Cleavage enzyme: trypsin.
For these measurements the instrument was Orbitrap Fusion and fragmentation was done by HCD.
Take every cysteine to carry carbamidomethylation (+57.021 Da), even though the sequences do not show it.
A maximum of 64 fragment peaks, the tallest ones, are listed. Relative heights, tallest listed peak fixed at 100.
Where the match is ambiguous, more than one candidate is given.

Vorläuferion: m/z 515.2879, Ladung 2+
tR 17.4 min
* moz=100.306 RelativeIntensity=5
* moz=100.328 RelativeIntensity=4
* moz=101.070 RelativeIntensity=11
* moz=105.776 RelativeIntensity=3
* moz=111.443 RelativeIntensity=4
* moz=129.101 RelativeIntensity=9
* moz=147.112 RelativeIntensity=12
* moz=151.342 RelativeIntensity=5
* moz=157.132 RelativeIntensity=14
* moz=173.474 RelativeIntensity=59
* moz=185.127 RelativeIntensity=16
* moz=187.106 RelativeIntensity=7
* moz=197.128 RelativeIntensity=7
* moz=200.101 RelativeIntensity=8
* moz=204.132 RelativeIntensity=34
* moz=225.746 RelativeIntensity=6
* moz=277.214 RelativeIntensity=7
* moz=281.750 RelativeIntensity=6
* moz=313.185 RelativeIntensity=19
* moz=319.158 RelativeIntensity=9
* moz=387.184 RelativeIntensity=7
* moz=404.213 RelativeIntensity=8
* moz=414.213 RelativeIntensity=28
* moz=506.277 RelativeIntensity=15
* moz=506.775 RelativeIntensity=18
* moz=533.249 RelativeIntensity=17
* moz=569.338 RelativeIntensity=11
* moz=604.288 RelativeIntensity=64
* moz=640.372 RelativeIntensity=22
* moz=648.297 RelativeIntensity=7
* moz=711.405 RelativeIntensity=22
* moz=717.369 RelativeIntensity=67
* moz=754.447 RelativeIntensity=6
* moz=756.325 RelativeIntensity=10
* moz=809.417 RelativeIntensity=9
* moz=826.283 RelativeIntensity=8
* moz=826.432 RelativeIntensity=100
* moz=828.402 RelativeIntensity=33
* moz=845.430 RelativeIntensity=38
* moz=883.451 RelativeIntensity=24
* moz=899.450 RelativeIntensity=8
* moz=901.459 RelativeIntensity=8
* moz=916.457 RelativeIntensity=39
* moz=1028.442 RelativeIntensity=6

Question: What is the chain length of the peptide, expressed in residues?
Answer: 10 residues long.

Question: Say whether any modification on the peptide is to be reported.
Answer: The answer is no.

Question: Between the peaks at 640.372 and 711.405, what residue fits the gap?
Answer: Gap: 71.033 | Match: alanine (A) | Residue mass: 71.037

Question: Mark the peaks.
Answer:
y1+ +K 147.112
y2+ +G 204.132
y3+ +D 319.158
b5+ 569.338
b6+ +A 640.372
b7+ +A 711.405
b8+ +D 826.432
b9+ +G 883.451
y1-H2O+ 129.101
y2-NH3+ 187.106
b8-NH3+ 809.417
parent-H2O++ 506.277
parent-NH3++ 506.775
internal GLAA 313.185

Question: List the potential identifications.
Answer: RLEGLAADGK 99%

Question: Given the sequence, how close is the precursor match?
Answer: The deviation from the calculated m/z of 515.2880 is -0.2 ppm.

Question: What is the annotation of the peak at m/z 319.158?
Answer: The peak at m/z 319.158 is the ion y3+, which here means the last 3 residues (DGK), charge 1+.